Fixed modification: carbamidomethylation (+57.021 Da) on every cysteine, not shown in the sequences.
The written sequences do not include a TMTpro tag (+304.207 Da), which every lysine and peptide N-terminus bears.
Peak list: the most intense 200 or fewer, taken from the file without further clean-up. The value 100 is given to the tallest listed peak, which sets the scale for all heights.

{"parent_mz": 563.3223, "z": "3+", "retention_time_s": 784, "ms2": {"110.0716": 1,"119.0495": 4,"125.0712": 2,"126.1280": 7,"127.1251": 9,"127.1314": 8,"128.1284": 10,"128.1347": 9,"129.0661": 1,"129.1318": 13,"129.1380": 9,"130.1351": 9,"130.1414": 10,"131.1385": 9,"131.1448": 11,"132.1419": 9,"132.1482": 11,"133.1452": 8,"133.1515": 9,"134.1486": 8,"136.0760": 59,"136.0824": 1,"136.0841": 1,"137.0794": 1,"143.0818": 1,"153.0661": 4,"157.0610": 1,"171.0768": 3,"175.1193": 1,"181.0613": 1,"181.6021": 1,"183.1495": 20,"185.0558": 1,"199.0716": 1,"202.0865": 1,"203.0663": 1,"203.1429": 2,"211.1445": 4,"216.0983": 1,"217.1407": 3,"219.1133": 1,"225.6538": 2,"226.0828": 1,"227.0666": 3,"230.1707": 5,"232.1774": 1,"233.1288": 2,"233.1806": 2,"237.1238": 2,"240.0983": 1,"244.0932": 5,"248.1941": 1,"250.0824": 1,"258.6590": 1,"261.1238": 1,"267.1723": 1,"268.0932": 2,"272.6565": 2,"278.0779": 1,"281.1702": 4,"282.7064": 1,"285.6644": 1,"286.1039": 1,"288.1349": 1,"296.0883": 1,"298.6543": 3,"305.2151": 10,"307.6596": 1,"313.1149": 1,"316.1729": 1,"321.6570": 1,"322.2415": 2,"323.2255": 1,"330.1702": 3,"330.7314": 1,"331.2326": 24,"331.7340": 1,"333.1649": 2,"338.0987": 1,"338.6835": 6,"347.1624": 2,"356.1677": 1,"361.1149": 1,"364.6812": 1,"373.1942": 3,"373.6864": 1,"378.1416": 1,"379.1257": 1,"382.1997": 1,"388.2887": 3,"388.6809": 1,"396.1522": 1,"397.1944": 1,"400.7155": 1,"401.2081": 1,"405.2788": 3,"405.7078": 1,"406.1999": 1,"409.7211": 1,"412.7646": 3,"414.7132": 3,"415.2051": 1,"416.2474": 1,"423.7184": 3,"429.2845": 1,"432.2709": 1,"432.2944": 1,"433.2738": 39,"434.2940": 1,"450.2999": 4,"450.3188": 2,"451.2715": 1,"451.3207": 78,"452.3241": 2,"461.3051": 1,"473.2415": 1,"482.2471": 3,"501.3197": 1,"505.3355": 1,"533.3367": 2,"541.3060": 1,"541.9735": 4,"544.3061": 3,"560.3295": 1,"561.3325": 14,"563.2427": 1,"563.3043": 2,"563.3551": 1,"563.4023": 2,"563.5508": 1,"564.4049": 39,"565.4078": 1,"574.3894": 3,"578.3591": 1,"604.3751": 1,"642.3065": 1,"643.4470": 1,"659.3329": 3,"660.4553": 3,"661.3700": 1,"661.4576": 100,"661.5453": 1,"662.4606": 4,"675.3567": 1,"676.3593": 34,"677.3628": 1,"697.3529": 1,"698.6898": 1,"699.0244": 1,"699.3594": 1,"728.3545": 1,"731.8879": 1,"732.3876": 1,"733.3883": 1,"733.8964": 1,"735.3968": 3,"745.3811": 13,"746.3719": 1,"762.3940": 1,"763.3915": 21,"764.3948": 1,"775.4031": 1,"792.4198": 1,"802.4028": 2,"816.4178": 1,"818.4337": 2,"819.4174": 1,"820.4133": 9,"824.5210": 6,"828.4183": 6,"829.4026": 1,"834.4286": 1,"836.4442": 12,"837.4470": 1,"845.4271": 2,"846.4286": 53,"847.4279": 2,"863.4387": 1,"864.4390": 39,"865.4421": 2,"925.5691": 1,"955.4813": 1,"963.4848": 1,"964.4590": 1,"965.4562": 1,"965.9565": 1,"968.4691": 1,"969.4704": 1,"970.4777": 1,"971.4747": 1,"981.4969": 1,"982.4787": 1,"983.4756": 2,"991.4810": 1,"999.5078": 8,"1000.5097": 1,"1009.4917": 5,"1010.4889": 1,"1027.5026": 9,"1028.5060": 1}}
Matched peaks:
y3	661.46
y1	451.32
imm Y	136.08
b5-H2O	846.43
b1	433.27
b5	864.44
b3	676.36
y3^2	331.23
b4	763.39
int PI-CO	183.15
b2	561.33
b4-H2O	745.38
tag reporter	129.13
a5	836.44
tag reporter	131.14
tag reporter	132.15
intact tag	305.22
tag reporter	130.14
tag reporter	128.13
tag reporter	128.13
tag reporter	131.14
b6	1027.50
tag reporter	127.13
tag reporter	130.14
tag reporter	133.15
tag reporter	129.14
tag reporter	132.14
tag reporter	127.13
a6	999.51
tag reporter	133.15
tag reporter	134.15
tag reporter	126.13
y4	824.52
int QD	244.09
b6-H2O	1009.49
int PI	211.14
y3 13C	662.46
b3-NH3	659.33
a1	405.28
a4	735.40
y4^2	412.76
b2-NH3	544.31
b5-H2O 13C	847.43
y1 13C	452.32
a2	533.34
b5 13C	865.44
int YP-CO	233.13
int YP	261.12
b3 13C	677.36
y3-H2O	643.45
imm Y 13C	137.08
y3^2 13C	331.73
b4 13C	764.39
y5	925.57
b4-NH3	746.37
int DS-H2O	185.06
b6-H2O 13C	1010.49
b6 13C	1028.51
a6 13C	1000.51
y2^2	282.71
y1-NH3	434.29
a5 13C	837.45
int QD-CO	216.10
int DS	203.07
Candidates:
#1 QQDSTYPIK 99%
Modified residues: only the fixed ones
Molecular formula: C63[13C]14H124N14[15N]4O23
Theoretical neutral mass: 1686.9438 Da
Mass error: +0.8 ppm
Matched intensity: 77%
Bonds covered: 8 of 8
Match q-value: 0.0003
Protein: Dolichyl-diphosphooligosaccharide--protein glycosyltransferase subunit STT3A (Stt3a, P46978)
Location: 445-453
Species: Mus musculus
Measured neutral mass: 1686.945 Da
Order taken from the database: none

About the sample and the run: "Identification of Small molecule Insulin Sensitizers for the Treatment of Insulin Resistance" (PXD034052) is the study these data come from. The sample was sourced from Mus musculus. The peptides result from digestion with trypsin. Instrument: Orbitrap Eclipse, HCD.